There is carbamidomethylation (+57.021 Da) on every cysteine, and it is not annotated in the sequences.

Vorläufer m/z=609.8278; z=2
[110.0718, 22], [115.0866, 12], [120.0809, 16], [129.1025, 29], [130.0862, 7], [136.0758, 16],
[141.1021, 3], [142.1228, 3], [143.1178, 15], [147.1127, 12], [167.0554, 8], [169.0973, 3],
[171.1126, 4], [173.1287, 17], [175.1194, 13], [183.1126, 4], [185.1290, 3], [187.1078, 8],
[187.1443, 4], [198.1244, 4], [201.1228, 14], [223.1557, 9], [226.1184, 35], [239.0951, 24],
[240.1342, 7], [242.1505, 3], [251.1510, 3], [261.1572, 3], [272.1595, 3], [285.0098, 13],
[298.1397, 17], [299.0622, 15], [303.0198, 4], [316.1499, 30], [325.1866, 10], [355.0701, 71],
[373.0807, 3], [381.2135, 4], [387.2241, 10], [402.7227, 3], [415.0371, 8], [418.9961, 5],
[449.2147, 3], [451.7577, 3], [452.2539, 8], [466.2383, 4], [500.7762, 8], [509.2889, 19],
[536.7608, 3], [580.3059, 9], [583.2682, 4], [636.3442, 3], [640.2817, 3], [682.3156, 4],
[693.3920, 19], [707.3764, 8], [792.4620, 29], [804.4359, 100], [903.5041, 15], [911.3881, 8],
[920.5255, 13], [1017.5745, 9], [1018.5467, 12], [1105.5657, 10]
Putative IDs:
- ISDVPAAVFGSR (prob. 0.99)
Modified residues: none
Molecular formula: C54H87N15O17
Calculated monoisotopic mass: 1217.6404 Da
Precursor mass error: +0.5 ppm
Matched intensity: 36%
Bonds covered: 8 of 11
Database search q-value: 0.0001
Order not shown by the fragments: A7-V8, F9-S11
Peaks accounted for: 804.4359 [y8] | 316.1499 [b3] | 173.1287 [a2] | 298.1397 [b3-H2O] | 120.0809 [immonium F] | 903.5041 [y9] | 201.1228 [b2] | 175.1194 [y1] | 1018.5467 [y10] | 1105.5657 [y11] | 707.3764 [y7] | 452.2539 [y9++] | 240.1342 [int PAA] | 466.2383 [y4] | 183.1126 [b2-H2O] | 636.3442 [y6] | 242.1505 [int AAV] | 402.7227 [y8++] | 449.2147 [y4-NH3]

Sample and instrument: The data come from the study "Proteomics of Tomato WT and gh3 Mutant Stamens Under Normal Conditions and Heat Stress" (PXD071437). Origin (species): Solanum lycopersicum. Conditions of this sample: strain: Micro-Tom; material: stamens from 10 mm floral buds. The digestion used trypsin. Measured on Q Exactive.